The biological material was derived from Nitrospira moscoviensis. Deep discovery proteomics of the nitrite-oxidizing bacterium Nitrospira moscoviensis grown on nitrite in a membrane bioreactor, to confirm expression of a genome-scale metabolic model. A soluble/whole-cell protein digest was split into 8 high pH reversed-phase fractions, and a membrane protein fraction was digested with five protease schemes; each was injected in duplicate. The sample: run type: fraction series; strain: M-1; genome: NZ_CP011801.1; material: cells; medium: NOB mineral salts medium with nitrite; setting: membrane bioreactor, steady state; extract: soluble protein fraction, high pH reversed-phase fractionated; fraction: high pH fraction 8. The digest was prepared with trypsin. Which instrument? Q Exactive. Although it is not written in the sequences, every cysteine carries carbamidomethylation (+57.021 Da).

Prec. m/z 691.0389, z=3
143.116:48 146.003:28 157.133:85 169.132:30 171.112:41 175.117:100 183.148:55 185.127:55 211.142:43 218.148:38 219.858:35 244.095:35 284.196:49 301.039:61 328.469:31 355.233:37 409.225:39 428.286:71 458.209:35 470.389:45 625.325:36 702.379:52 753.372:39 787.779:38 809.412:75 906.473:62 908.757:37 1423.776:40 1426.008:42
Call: IAVAVLAEHMGHGGSAAAPLAK
Posterior probability: 0.90
Mods: none | Elemental formula: C91H151N27O26S | Error: -4.6 ppm | Cleavages seen: 6 of 21 | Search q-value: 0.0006 | Source protein: Penicillin-binding protein 2 (mrdA, A0A0K2G8K4) | Location: 569-590 | Order not shown by the fragments: I1-A2, L6-A18, P19-L20, A21-K22
Interpreted peaks:
157.133	a2
185.127	b2
218.148	y2
284.196	b3
355.233	b4
428.286	y4
809.412	y17++